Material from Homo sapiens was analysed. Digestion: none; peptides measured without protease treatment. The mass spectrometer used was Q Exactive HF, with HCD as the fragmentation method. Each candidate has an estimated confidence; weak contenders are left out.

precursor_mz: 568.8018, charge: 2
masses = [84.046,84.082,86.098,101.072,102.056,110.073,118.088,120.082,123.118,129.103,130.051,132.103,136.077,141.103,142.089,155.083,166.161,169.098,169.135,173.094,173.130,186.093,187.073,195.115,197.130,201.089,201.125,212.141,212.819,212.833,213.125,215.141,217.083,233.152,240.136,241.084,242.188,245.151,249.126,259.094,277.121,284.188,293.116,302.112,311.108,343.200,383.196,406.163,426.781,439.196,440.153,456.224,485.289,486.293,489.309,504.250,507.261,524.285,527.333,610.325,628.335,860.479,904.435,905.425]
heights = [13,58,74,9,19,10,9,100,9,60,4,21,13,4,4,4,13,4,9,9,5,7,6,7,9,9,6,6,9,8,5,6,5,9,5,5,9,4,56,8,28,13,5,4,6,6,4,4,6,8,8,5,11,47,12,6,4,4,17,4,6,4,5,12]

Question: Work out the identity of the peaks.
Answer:
| m/z | ion |
|---|---|
| 132.103 | y1 +L |
| 233.152 | y2 +T |
| 489.309 | y4 +KQ |
| 860.479 | y7 +EEL |
| 277.121 | b2 +FE |
| 406.163 | b3 +E |
| 215.141 | y2-H2O |
| 343.200 | y3-H2O |
| 249.126 | a2 |
| 84.046 | imm. E-H2O |
| 84.082 | imm. K-NH3 |
| 86.098 | imm. L/I |
| 101.072 | imm. Q |
| 102.056 | imm. E |
| 120.082 | imm. F |

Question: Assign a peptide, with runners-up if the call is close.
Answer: {"FEEELKQTL": 0.99}